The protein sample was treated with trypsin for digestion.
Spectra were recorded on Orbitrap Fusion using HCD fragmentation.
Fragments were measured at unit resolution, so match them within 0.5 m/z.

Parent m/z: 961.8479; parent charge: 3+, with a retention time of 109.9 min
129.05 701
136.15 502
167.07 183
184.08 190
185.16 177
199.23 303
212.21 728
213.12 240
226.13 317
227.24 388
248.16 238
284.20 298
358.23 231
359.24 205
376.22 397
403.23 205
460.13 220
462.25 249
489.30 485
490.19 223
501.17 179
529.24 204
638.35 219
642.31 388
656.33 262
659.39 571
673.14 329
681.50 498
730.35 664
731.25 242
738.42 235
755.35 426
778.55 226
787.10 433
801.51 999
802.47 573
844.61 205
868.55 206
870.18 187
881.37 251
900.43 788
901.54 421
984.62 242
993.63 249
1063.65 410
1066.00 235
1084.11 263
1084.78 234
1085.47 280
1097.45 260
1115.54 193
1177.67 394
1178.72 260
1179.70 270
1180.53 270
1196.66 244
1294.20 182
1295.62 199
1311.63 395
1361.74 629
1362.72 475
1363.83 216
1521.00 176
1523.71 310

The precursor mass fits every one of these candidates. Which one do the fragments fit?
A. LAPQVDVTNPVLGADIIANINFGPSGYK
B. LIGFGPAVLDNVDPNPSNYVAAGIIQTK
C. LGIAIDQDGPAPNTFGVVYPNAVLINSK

Selected: B, LIGFGPAVLDNVDPNPSNYVAAGIIQTK.

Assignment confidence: 0.99
Peak assignments:
- y1-H2O+, 129.05
- imm Y, 136.15
- a2+, 199.23
- b2+, 227.24
- y2+, 248.16
- b3+, 284.20
- y3-H2O+, 358.23
- y3+, 376.22
- a4+, 403.23
- y4+, 489.30
- b7-H2O+, 638.35
- b7+, 656.33
- y6+, 659.39
- y13++, 681.50
- y7+, 730.35
- y7+ isotope, 731.25
- y14++, 738.42
- b8+, 755.35
- y15++, 787.10
- y8+, 801.51
- y8+ isotope, 802.47
- y16++, 844.61
- b9+, 868.55
- y9+, 900.43
- y9+ isotope, 901.54
- y10+, 1063.65
- b11+, 1097.45
- y11+, 1177.67
- y11+ isotope, 1178.72
- b12-NH3+, 1179.70
- b12+, 1196.66
- b13+, 1311.63
- y13+, 1361.74
- y13+ isotope, 1362.72